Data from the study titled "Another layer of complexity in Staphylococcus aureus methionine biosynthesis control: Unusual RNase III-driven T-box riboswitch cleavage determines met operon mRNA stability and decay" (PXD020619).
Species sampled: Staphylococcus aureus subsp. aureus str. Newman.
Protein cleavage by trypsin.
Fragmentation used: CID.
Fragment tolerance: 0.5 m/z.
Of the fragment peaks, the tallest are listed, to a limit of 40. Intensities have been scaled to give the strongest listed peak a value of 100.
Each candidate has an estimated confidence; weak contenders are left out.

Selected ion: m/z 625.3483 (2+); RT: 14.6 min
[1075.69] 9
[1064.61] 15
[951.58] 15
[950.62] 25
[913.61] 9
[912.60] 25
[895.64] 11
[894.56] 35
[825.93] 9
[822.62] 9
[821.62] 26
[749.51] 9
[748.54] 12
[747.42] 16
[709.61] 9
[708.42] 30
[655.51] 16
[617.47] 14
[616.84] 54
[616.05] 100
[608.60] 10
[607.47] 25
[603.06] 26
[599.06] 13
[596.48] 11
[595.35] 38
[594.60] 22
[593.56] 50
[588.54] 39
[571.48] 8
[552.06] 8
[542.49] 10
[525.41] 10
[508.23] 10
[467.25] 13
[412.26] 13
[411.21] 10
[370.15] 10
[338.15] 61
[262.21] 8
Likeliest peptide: (+57.02)-KNEIIKEYR (75%) or K(+57.02)NEIIKEYR (10%)
These differ only in where the modification sits.
Taxon: Staphylococcus aureus
Fragment assignments for the first candidate:
[1075.69] 9 "b8"
[1064.61] 15 "y8"
[951.58] 15 "y7 isotope"
[950.62] 25 "y7"
[913.61] 9 "b7 isotope"
[912.60] 25 "b7"
[895.64] 11 "b7-18 isotope"
[894.56] 35 "b7-18"
[825.93] 9 "n/a"
[822.62] 9 "y6 isotope"
[821.62] 26 "y6"
[749.51] 9 "n/a"
[748.54] 12 "n/a"
[747.42] 16 "n/a"
[709.61] 9 "y5 isotope"
[708.42] 30 "y5"
[655.51] 16 "b5"
[617.47] 14 "n/a"
[616.84] 54 "n/a"
[616.05] 100 "precursor-18(2+)"
[608.60] 10 "n/a"
[607.47] 25 "n/a"
[603.06] 26 "n/a"
[599.06] 13 "n/a"
[596.48] 11 "y4 isotope"
[595.35] 38 "y4"
[594.60] 22 "n/a"
[593.56] 50 "n/a"
[588.54] 39 "n/a"
[571.48] 8 "n/a"
[552.06] 8 "n/a"
[542.49] 10 "n/a"
[525.41] 10 "n/a"
[508.23] 10 "n/a"
[467.25] 13 "y3"
[412.26] 13 "b3-17"
[411.21] 10 "b3-18"
[370.15] 10 "n/a"
[338.15] 61 "y2"
[262.21] 8 "n/a"